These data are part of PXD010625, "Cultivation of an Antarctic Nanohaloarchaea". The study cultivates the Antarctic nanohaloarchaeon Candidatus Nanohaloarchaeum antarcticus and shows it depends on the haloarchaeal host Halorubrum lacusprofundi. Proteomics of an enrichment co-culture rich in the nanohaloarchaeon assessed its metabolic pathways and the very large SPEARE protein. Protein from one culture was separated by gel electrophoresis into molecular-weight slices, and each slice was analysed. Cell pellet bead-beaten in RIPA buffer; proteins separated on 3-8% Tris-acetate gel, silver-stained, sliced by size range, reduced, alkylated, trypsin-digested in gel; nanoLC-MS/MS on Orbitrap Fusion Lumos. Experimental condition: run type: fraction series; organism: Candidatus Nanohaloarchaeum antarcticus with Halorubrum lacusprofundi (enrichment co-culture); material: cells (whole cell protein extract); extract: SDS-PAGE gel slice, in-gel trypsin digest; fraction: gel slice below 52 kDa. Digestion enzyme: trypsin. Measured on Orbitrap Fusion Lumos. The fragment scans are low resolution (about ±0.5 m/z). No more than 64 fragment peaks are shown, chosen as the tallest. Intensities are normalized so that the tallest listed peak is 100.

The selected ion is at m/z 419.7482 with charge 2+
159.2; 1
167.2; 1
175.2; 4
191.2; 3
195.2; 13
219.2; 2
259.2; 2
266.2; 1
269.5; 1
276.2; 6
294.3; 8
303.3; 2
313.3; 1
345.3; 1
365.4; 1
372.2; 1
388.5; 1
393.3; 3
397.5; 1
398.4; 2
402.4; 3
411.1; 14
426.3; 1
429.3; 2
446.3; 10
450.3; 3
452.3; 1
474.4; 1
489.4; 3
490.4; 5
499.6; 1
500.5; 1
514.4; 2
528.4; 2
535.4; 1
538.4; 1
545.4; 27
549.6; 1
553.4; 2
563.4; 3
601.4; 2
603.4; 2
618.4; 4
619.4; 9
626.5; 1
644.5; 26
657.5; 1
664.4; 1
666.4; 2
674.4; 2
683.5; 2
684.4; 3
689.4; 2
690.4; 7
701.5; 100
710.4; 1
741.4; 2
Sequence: HGVVGLTR (prob. 0.99)
Formula: C36H63N13O10 | Error: -0.3 ppm | Matched intensity: 70% | Bonds covered: 7 of 7 | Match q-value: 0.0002 | Residues whose order the peaks leave open: none
Peak assignments:
  701.5 y7
  545.4 y5
  644.5 y6
  411.1 precursor-H2O(2+)
  195.2 b2
  446.3 y4
  294.3 b3
  175.2 y1
  563.4 b6
  393.3 b4
  684.4 y7-NH3
  450.3 b5
  259.2 y2-NH3